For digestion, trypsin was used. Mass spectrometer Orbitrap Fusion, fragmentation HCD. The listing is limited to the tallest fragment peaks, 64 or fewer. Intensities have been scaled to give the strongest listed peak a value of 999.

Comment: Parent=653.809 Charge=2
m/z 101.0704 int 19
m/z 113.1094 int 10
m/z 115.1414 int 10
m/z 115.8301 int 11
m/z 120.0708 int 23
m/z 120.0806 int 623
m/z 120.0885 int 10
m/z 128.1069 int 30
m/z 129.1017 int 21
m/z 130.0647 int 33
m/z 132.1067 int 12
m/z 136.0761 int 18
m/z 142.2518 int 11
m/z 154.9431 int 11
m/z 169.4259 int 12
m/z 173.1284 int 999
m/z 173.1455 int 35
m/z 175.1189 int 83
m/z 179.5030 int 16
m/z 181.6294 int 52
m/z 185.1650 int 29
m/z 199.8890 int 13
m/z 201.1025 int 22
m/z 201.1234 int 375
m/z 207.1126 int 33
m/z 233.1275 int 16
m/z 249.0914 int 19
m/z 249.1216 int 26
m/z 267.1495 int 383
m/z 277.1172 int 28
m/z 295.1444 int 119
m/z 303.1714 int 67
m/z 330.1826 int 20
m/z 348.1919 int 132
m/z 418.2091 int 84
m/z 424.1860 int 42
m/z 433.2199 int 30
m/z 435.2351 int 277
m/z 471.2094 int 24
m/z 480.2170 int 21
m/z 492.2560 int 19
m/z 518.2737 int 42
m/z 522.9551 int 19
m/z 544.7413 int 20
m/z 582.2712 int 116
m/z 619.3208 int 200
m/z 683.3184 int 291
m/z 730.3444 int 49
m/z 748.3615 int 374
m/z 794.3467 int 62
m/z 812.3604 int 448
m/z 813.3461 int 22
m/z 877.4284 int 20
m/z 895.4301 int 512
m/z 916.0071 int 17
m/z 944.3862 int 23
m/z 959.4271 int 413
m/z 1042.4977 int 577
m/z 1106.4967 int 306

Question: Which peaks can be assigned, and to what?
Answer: y1 (175.1189), y3 (435.2351), y4 (582.2712), y5 (683.3184), y6 (812.3604), y7 (959.4271), y7²⁺ (480.2170), y8 (1106.4967), b2 (201.1234), b3 (348.1919), y3-NH3 (418.2091), y4-CH4SO (518.2737), y5-CH4SO (619.3208), y6-CH4SO (748.3615), y6-H2O (794.3467), y7-CH4SO (895.4301), y7-H2O²⁺ (471.2094), y8-CH4SO (1042.4977), y8-H2O²⁺ (544.7413), b3-H2O (330.1826), a2 (173.1284), int. TM[Oxidation] (249.0914), int. FE-CO (249.1216), int. FF-CO (267.1495), int. FE (277.1172), int. FF (295.1444), int. FFE (424.1860), immonium F (120.0806), immonium Y (136.0761)

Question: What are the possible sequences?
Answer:
1) SIFFETM[Oxidation]PYR: secure

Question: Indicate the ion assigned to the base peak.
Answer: The signal at m/z 173.1284 corresponds to a2, namely the first 2 residues (SI), charge 1+, minus CO.

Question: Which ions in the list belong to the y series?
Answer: y1, y3, y4, y5, y6, y7 and y8.

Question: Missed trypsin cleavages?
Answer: It has none.

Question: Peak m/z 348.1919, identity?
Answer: m/z 348.1919 represents b3, namely the first 3 residues (SIF), charge 1+.